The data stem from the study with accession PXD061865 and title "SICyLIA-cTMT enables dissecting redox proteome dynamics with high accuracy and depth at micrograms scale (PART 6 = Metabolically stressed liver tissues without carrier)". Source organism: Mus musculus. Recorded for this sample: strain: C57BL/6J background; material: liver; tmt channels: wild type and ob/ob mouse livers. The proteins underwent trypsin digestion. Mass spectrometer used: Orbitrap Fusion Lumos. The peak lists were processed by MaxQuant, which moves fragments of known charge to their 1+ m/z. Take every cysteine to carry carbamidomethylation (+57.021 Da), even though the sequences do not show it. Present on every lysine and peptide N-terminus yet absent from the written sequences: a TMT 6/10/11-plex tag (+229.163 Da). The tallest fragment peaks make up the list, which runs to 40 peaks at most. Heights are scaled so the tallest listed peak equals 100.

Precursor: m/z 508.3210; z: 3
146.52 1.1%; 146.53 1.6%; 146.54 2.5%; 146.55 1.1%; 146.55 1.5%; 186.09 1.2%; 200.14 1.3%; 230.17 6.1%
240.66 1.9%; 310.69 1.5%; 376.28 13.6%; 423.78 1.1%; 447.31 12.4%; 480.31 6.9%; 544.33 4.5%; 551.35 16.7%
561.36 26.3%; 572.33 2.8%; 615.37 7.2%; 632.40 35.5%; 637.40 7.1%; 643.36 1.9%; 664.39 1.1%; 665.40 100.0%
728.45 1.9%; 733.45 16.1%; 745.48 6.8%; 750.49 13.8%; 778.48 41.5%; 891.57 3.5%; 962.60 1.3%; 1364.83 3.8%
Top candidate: HIANLLANAK
P(correct): 99%
Modifications: only the fixed ones; Formula: C63[13C]8H121N17[15N]2O17; Calculated mass: 1521.9397 Da; Mass error: +1.0 ppm; Explained intensity: 89%; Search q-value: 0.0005; Taxon: Mus musculus; Observed mass: 1521.941 Da; Order taken from the database: H1-I2
Fragment annotation: y1 +K 376.28 | y2 +A 447.31 | y3 +N 561.36 | y4 +A 632.40 | y5 +L 745.48 | b2 +HI 480.31 | b2²⁺ 240.66 | b3 +A 551.35 | b4 +N 665.40 | b5 +L 778.48 | b6 +L 891.57 | b7 +A 962.60 | y3-NH3 544.33 | y4-NH3 615.37 | y5-NH3 728.45 | a4 637.40 | a5 750.49 | internal-AN 186.09 | whole tag 230.17